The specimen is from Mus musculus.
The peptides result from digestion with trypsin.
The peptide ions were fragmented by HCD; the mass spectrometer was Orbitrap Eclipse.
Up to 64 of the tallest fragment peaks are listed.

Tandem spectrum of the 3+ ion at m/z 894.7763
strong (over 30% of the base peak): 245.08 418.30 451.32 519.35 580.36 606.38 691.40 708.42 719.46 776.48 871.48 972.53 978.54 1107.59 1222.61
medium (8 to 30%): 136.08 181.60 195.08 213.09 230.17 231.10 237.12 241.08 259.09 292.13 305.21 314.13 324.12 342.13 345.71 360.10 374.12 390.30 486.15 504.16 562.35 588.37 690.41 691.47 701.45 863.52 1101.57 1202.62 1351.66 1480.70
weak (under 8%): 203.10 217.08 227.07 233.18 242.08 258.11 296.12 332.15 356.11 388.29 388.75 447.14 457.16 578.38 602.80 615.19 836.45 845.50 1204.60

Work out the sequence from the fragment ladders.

At charge 3+, a precursor m/z of 894.7763 gives a neutral mass of 2681.307 Da.

y ions, from the C-terminus, starting at water plus a proton (19.018):
y1 451.32: +432.30 = K(+304.21)
y2 580.36: +129.04 = E
y3 708.42: +128.06 = Q
y4 871.48: +163.06 = Y
y5 972.53: +101.05 = T
y6 1101.57: +129.04 = E
y7 1202.62: +101.05 = T
MH+ - last y ion: 1479.69 = a gap of unknown composition

For the b series, read from the N-terminus and start from a proton (1.007):
b1 418.30: +417.29 = L/I with the terminal +304.21
b2 519.35: +101.05 = T
b3 606.38: +87.03 = S
b4 719.46: +113.08 = L/I
b5 776.48: +57.02 = G
b6 863.52: +87.04 = S
b7 978.54: +115.02 = D
b8 1107.59: +129.05 = E
b9 1222.61: +115.02 = D
b10 1351.66: +129.05 = E
b11 1480.70: +129.04 = E

The matching sequence is (+304.21)-LTSIGSDEDEETETYQEK(+304.21), which has a calculated mass of 2681.305 Da. These steps cannot tell L from I.

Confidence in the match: 0.99
Explained peaks: 451.32 = y1, 580.36 = y2, 708.42 = y3, 871.48 = y4, 972.53 = y5, 1101.57 = y6, 1202.62 = y7, 418.30 = b1, 519.35 = b2, 606.38 = b3, 719.46 = b4, 776.48 = b5, 863.52 = b6, 978.54 = b7, 1107.59 = b8, 1222.61 = b9, 1351.66 = b10, 1480.70 = b11, 562.35 = y2-H2O, 690.41 = y3-H2O, 691.40 = y3-NH3, 345.71 = y3-H2O^2+, 588.37 = b3-H2O, 701.45 = b4-H2O, 845.50 = b6-H2O, 1204.60 = b9-H2O, 390.30 = a1, 578.38 = a3, 691.47 = a4, 203.10 = ET-CO internal, 213.09 = ET-H2O internal, 217.08 = DE-CO internal, 227.07 = DE-H2O internal, 231.10 = ET internal, 241.08 = EE-H2O internal, 245.08 = DE internal, 258.11 = QE internal, 259.09 = EE internal, 292.13 = YQ internal, 314.13 = TET-H2O internal, 332.15 = TET internal, 356.11 = EDE-H2O internal, 360.10 = DED internal, 374.12 = EDE internal, 447.14 = SDED internal, 136.08 = imm. Y, 305.21 = intact tag